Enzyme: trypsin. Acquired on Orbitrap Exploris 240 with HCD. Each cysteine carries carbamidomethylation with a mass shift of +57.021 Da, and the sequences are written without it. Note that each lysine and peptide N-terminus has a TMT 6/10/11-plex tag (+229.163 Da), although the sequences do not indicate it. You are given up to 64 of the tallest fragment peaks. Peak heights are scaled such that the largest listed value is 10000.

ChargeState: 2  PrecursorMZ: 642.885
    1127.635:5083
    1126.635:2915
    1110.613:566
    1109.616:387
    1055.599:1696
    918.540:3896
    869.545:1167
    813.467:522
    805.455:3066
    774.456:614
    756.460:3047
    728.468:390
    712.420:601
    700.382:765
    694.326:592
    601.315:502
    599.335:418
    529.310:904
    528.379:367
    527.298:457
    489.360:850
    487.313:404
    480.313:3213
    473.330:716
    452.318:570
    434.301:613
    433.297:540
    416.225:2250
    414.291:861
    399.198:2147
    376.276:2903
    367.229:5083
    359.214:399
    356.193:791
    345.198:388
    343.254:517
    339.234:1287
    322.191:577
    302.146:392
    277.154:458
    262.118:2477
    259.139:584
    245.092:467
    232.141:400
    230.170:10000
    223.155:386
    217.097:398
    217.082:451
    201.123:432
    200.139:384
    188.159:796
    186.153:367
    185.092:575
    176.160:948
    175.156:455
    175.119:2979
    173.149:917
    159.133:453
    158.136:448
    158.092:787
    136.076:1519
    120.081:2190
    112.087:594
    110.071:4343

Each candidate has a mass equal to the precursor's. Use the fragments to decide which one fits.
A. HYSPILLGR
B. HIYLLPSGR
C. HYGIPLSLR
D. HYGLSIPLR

Answer: B, HIYLLPSGR. Count the b and y ions that match: 4 for A, 10 for B, 3 for C and 3 for D.

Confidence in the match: secure, 99%
Peak labels: 110.071: immonium H, 112.087: immonium R-NH3, 136.076: immonium Y, 158.092: y1-NH3, 175.119: y1, 185.092: internal PS, 230.170: tag ion, 232.141: y2, 277.154: internal IY, 302.146: y3-NH3, 339.234: a1, 367.229: b1, 399.198: y4-NH3, 416.225: y4, 452.318: a2, 480.313: b2, 529.310: y5, 728.468: a4, 756.460: b4, 805.455: y7, 869.545: b5, 918.540: y8